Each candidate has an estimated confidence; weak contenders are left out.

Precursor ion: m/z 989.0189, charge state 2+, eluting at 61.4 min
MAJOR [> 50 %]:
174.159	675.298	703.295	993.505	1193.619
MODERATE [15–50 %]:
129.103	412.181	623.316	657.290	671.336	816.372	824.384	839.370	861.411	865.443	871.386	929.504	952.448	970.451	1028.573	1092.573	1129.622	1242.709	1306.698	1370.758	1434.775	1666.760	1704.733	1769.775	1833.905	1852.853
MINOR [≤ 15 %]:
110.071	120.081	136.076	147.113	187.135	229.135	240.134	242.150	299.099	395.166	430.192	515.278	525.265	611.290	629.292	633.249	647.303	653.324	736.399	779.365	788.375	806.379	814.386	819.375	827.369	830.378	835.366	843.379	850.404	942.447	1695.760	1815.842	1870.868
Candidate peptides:
1. IGDGSLQLTVQEISTM[Oxidation]IR, confident, 99%
Calculated monoisotopic mass: 1976.0248 Da; Precursor mass error: -0.8 ppm; Share of listed intensity explained: 37%; Cleavages seen: 9 of 17; Termini: one end was not made by the enzyme; Stretches of unproven order: I1-S5, S14-R18
Peak assignments:
- y5, 623.316
- y6, 736.399
- y7, 865.443
- y8, 993.505
- y9, 1092.573
- y10, 1193.619
- y11, 1306.698
- y12, 1434.775
- b5, 430.192
- b7, 671.336
- y8-CH4SO, 929.504
- y9-CH4SO, 1028.573
- y10-CH4SO, 1129.622
- y11-CH4SO, 1242.709
- y12-CH4SO, 1370.758
- b5-H2O, 412.181
- b6-H2O, 525.265
- b7-H2O, 653.324

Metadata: Enzyme used for proteolysis: trypsin.